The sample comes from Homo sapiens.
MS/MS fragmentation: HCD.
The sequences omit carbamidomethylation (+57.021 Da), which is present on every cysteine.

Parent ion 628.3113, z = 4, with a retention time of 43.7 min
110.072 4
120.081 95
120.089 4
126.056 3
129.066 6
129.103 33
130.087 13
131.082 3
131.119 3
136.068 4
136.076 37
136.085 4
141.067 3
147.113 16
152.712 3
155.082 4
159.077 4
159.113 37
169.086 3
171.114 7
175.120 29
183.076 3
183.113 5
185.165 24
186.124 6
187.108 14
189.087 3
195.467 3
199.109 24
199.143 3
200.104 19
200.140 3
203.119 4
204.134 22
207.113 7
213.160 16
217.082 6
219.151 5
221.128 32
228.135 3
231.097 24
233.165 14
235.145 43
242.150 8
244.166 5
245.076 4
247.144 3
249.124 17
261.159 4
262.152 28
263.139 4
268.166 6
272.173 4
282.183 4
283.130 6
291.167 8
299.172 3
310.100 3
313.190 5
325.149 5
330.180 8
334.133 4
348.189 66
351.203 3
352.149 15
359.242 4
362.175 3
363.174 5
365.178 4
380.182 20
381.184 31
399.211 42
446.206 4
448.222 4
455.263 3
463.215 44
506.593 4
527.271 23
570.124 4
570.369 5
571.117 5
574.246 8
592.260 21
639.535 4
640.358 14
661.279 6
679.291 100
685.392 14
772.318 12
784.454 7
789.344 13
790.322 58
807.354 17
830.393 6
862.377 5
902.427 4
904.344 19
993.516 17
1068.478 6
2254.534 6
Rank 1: ETVKDLAPKCDVSFLQSEDGSGK
Certainty: 0.90
Next best: none close
Formula: C106H172N28O40S; Backbone bonds with an ion: 9 of 22; Protein: Hexokinase-2 (HK2, P52789); Taxon: Homo sapiens
Peak identities: imm. F at 120.081, y1-H2O at 129.103, y1-NH3 at 130.087, y1 at 147.113, y2-H2O at 186.124, y2-NH3 at 187.108, y2 at 204.134, b2 at 231.097, LAP internal at 282.183, y3 at 291.167, y4-H2O at 330.180, y4 at 348.189, y5 at 463.215, y6-H2O at 574.246, y6 at 592.260, y7-H2O at 661.279, y7 at 679.291, y8-H2O at 789.344, y8-NH3 at 790.322, y8 at 807.354, y9-H2O at 902.427